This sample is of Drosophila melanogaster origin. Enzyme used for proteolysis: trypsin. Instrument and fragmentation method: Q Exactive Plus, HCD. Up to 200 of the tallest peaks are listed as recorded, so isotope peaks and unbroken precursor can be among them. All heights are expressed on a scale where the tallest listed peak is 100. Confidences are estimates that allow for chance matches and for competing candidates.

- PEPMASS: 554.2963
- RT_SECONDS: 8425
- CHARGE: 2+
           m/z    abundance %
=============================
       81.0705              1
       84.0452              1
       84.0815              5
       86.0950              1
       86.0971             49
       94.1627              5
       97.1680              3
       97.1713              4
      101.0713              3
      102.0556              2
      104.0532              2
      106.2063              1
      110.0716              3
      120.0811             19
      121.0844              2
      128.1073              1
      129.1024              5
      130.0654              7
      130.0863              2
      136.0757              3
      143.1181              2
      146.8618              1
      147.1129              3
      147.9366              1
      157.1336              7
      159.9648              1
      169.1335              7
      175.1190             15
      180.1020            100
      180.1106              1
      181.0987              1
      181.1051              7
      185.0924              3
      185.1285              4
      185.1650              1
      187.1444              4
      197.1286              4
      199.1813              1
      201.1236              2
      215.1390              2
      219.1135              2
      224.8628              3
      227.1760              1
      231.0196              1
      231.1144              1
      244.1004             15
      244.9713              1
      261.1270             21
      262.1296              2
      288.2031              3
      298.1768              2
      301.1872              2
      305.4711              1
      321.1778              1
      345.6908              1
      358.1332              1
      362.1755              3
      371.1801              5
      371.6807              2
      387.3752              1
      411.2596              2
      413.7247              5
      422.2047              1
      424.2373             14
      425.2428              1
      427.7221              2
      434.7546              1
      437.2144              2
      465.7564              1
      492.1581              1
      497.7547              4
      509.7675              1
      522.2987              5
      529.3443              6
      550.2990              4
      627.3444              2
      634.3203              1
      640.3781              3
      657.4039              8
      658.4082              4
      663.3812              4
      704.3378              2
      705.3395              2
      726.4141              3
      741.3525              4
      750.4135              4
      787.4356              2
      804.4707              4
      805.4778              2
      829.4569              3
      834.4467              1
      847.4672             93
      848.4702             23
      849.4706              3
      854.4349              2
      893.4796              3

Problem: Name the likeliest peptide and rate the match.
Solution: LM[+15.9949]PSLIFDR (99%)

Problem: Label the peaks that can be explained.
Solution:
  175.1190 y1 +R
  437.2144 y3 +FD
  550.2990 y4 +I
  663.3812 y5 +L
  750.4135 y6 +S
  847.4672 y7 +P
  424.2373 y7++
  497.7547 y8++ +M[+15.9949]
  261.1270 b2 +LM[+15.9949]
  829.4569 y7-H2O
  465.7564 y8-CH4SO++
  197.1286 b2-CH4SO
  522.2987 precursor-CH4SO++
  185.0924 int. PS
  199.1813 int. LI-CO
  201.1236 int. SL
  227.1760 int. LI
  298.1768 int. PSL
  411.2596 int. PSLI
  86.0971 imm(L/I)
  104.0532 imm(M)
  120.0811 imm(F)
  121.0844 imm(F) 13C
  262.1296 b2 13C
  848.4702 y7 13C
  849.4706 y7 13C2